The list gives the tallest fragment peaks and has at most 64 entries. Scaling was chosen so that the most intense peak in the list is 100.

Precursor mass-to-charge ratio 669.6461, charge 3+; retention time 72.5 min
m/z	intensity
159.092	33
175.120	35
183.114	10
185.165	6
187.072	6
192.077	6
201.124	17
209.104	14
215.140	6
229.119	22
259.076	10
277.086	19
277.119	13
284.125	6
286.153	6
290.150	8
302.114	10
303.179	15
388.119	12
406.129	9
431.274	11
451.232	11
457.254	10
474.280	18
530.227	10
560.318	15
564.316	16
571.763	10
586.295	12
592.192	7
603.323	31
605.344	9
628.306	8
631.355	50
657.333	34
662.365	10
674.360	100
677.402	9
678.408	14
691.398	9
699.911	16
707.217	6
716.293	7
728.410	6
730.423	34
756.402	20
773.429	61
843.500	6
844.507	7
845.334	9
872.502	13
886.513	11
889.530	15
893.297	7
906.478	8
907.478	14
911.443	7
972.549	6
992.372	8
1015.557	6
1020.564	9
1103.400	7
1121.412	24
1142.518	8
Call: IDWDGEEM[+15.9949]ELVAEK[+43.0058]QR, probability 0.90
Modified residues: oxidation on M8 and carbamylation on K14
Molecular formula: C84H131N23O32S
Precursor mass error: +5.6 ppm
Matched intensity: 58%
Cleavages seen: 12 of 15
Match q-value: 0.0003
Observed mass: 2005.916 Da
Identified fragments: y5 (674.360), y6 (773.429), y1 (175.120), y5-NH3 (657.333), imm(W) (159.092), y4 (603.323), b9 (1121.412), b2 (229.119), y6-NH3 (756.402), EM[+15.9949] internal (277.086), y3 (474.280), a2 (201.124), y2 (303.179), EEM[+15.9949]-H2O internal (388.119), y4-NH3 (586.295), y7 (886.513), y3-NH3 (457.254), b4 (530.227), DW internal (302.114), EM[+15.9949]-H2O internal (259.076), b7 (845.334), EEM[+15.9949] internal (406.129), b8 (992.372), b9-H2O (1103.400), b6 (716.293), y8 (1015.557), GE internal (187.072), y2-NH3 (286.153)

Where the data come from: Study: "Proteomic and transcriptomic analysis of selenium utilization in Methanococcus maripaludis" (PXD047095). The sample originates from Methanococcus maripaludis. Cell pellets lysed in urea/thiourea, reduced with DTT, alkylated with iodoacetamide, trypsin digested, ZipTip C18 desalted; nanoLC on Acclaim PepMap C18 with label-free DDA on a Q Exactive HF via NanoMate. Sample conditions: strain: JJ (DSM 2067); genome: CP026606; material: cells; medium: McSe medium. The proteins underwent trypsin digestion. For these spectra the fragmentation method was HCD.